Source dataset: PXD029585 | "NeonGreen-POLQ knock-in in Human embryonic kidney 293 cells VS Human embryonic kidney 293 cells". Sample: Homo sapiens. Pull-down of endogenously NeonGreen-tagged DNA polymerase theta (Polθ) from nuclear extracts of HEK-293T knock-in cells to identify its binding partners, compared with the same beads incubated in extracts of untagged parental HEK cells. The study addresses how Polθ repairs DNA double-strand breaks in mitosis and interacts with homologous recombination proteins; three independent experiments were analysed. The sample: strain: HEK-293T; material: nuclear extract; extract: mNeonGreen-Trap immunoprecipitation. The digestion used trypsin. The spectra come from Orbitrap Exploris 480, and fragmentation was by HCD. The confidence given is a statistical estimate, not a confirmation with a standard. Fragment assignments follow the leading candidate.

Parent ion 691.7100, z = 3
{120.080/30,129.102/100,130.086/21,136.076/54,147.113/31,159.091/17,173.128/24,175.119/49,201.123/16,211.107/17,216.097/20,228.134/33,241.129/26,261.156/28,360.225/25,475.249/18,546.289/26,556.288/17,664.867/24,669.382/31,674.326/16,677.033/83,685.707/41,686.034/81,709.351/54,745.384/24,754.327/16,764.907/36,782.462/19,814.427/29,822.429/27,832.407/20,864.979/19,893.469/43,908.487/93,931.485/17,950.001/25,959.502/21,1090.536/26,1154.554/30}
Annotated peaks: y1 +R = 175.12, y11++ = 664.87, y13++ +AE = 764.91, y15++ +TV = 864.98, y16++ +S = 908.49, b7 = 745.38, b8 +S = 832.41, b9 +V = 931.49, b17++ = 950.00, y4-NH3 = 556.29, y5-NH3 = 669.38, y6-NH3 = 782.46, b2-NH3 = 241.13, precursor-H2O+++ = 685.71, precursor-NH3+++ = 686.03
Best hit: TRSTVAESVSQQILRQNR (good, 90%)
PTMs: none
Elemental formula: C84H149N31O30
Calculated mass: 2072.1087 Da
Error: -0.2 ppm
Matched intensity: 39%
Cleavages seen: 7 of 17
Protein match: Active regulator of SIRT1 (RPS19BP1, Q86WX3)
Residues: 82-99
Order not fixed by the main ion series: T1-R2, T4-V5, A6-E7, S10-N17